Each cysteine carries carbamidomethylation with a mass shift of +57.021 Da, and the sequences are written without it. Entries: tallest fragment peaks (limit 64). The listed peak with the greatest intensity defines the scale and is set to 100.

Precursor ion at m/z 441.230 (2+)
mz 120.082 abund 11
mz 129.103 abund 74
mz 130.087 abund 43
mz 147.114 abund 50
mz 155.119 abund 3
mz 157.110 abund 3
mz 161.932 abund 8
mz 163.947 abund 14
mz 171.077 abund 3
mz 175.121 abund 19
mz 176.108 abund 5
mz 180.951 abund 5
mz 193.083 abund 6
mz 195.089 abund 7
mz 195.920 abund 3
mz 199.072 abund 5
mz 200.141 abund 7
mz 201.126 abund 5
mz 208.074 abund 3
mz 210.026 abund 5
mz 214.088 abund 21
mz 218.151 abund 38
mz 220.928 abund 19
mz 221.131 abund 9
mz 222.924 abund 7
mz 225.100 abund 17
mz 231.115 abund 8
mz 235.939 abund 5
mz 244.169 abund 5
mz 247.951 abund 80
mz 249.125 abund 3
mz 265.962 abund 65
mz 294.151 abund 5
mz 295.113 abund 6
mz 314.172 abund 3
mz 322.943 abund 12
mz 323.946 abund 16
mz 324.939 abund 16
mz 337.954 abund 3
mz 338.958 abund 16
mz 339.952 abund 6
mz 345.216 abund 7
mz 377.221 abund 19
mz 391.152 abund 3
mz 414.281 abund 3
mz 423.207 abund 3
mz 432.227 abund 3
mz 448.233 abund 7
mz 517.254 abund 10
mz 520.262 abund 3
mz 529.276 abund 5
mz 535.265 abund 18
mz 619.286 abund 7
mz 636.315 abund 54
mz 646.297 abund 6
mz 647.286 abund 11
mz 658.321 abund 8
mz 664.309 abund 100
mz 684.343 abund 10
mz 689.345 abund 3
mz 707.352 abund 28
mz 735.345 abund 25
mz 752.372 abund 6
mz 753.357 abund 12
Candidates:
1. RFSGSEAK (confidence 0.95)
Modifications: none; Theoretical neutral mass: 880.4403 Da; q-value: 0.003; Organism: Arabidopsis thaliana; Measured neutral mass: 880.445 Da
Ion assignments:
  664.309 b6
  129.103 y1-H2O
  636.315 a6
  147.114 y1
  130.087 y1-NH3
  218.151 y2
  707.352 a7
  735.345 b7
  535.265 b5
  120.082 Imm-F
  647.286 b6-NH3
  517.254 b5-H2O
  448.233 b4
  200.141 y2-H2O
  646.297 b6-H2O
  201.126 y2-NH3
  432.227 prec-H2O 2+

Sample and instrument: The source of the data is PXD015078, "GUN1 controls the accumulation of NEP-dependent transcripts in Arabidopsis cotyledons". organism=Arabidopsis thaliana. The sample: strain: Col-0; genotype: wild type; material: seedlings (cotyledons); treatment: lincomycin; time: 6 days after sowing; extract: soluble protein fraction. Peptides were generated by digestion with trypsin. Instrument used: Q Exactive.